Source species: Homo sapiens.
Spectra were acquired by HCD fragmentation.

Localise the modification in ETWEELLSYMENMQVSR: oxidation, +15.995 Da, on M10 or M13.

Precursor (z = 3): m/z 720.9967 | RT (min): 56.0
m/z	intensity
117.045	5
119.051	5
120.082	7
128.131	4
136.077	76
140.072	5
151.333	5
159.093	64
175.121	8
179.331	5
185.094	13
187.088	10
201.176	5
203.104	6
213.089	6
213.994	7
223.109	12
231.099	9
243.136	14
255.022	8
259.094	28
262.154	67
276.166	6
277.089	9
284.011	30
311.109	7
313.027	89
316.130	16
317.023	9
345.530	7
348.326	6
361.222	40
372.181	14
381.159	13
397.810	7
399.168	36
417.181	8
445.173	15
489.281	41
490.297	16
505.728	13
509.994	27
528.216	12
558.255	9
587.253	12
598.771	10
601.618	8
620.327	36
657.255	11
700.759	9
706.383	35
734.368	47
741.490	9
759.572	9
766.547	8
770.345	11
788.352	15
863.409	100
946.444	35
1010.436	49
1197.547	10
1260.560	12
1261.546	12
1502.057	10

M10 carries the modification: ETWEELLSYM[Oxidation]ENMQVSR. M10 fits y5+ at 620.327, y6+ at 734.368 and y7+ at 863.409; the alternative, M13, fails to.

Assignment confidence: near certain
Annotated peaks:
ion	m/z
y7+	863.409
immonium Y	136.077
y2+	262.154
immonium W	159.093
y6+	734.368
y4+	489.281
y3+	361.222
y5+	620.327
b3-H2O+	399.168
y8-CH4SO+	946.444
int(EE)	259.094
int(WE)	316.130
b6+	788.352
int(WEE)	445.173
int(EL)	243.136
int(EEL)	372.181
y8++	505.728
b4-H2O+	528.216
y9++	587.253
b5-H2O+	657.255
b6-H2O+	770.345
int(M[Oxidation]E)	277.089
b2+	231.099
b3+	417.181
y1+	175.121
int(YM[Oxidation])	311.109
b2-H2O+	213.089
a2+	203.104